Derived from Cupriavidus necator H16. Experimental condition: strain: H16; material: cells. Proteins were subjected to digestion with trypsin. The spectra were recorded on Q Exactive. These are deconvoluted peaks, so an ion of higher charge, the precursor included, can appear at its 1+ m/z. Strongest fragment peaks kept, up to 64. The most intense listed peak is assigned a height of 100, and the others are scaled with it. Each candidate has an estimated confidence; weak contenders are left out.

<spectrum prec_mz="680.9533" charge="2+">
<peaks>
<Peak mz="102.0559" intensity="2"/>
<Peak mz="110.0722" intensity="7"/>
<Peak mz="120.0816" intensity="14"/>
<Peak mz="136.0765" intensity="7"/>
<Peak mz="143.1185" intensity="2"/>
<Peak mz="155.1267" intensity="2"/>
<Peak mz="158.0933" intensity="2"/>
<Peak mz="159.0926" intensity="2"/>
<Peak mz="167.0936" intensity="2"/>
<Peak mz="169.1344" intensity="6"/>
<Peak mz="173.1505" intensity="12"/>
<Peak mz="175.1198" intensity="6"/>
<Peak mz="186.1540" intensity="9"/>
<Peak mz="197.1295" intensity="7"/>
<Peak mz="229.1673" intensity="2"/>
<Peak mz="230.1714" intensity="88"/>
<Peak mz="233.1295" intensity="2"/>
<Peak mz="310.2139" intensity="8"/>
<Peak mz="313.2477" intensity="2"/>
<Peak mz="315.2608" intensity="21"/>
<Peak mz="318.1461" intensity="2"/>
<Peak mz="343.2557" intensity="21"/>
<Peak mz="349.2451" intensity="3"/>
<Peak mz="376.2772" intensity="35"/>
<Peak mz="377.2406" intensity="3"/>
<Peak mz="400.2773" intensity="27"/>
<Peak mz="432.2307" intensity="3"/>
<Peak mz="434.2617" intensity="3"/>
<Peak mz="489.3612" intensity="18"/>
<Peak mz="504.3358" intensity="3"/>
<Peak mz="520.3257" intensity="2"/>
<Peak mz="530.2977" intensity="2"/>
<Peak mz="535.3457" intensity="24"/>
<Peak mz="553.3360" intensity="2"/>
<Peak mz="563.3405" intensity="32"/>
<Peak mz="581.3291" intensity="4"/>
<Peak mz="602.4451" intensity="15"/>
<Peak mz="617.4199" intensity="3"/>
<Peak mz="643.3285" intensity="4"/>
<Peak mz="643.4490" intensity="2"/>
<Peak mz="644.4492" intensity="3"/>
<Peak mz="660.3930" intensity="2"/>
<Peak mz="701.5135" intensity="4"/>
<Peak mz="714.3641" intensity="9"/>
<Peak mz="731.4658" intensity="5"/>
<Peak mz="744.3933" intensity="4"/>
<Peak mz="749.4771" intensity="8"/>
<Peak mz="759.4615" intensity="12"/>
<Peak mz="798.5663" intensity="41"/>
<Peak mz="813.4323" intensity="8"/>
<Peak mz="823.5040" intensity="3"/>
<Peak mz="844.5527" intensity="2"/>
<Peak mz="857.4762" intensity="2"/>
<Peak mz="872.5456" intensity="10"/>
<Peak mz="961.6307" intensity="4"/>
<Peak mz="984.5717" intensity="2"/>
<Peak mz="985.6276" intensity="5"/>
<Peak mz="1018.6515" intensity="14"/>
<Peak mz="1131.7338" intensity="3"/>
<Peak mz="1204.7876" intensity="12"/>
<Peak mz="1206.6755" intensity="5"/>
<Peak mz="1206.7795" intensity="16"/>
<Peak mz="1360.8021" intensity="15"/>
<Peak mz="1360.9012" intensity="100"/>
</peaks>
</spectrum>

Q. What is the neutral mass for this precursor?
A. The value is 1359.892 Da, the product of (m/z − 1.00728) and 2.

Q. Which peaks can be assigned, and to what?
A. 376.2772 = y1, 489.3612 = y2, 602.4451 = y3, 701.5135 = y4, 798.5663 = y5, 961.6307 = y6, 1018.6515 = y7, 343.2557 = b1, 400.2773 = b2, 563.3405 = b3, 660.3930 = b4, 759.4615 = b5, 872.5456 = b6, 985.6276 = b7, 315.2608 = a1, 535.3457 = a3, 731.4658 = a5, 844.5527 = a6, 1360.9012 = p, 169.1344 = internal PV-CO, 197.1295 = internal PV, 310.2139 = internal PVL, 318.1461 = internal GYP, 136.0765 = imm(Y), 230.1714 = cleaved tag

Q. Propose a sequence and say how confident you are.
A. [TMT6plex]-IGYPVLLK[TMT6plex] (confidence 0.95)

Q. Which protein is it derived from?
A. Acetyl/propionyl/methylcrotonyl-CoA carboxylase subunit alpha (accC1, Q0KF85), residues 151 to 158; number of other genes with the same peptide: 1.